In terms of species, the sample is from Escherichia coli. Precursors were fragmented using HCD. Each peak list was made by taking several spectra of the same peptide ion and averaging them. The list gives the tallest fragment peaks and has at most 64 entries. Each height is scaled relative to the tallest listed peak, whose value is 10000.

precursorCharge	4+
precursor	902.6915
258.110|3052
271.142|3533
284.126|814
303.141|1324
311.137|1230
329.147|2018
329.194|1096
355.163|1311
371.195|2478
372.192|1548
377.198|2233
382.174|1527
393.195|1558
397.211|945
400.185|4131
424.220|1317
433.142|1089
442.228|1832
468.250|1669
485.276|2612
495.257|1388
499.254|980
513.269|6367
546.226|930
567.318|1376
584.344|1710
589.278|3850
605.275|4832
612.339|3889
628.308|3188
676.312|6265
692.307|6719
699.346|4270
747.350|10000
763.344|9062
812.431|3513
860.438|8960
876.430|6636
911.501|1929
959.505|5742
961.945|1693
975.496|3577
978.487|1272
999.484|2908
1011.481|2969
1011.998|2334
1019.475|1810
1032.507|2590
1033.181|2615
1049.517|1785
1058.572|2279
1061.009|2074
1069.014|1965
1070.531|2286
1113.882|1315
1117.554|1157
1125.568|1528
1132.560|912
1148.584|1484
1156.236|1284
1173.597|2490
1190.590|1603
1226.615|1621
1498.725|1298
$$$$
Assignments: y3 +AMR = 377.20, y5 +PD = 589.28, y6 +S = 676.31, y7 +A = 747.35, y8 +I = 860.44, y9 +V = 959.51, y10 +V = 1058.57, y11 +D = 1173.60, y21++ = 1190.59, y27++ = 1498.73, y27+++ = 999.48, y28+++ +V = 1032.51, b4 = 271.14, b5 +E = 400.19, b6 +L = 513.27, b7 +V = 612.34, b5-H2O = 382.17, b6-H2O = 495.26, a5 = 372.19, a6 = 485.28, a7 = 584.34, internal GAE = 258.11, internal PDA = 284.13, internal AGAE = 329.15, internal GAEL = 371.20, internal GMED = 433.14
Putative peptide: AAGAELVGMEDLADQIKKGEM[Oxidation]NFDVVIASPDAMR
Probability: 75%
Alternative assignments: AAGAELVGM[Oxidation]EDLADQIKKGEMNFDVVIASPDAMR, probability 10%
These differ only in where the modification sits.
Species: Escherichia coli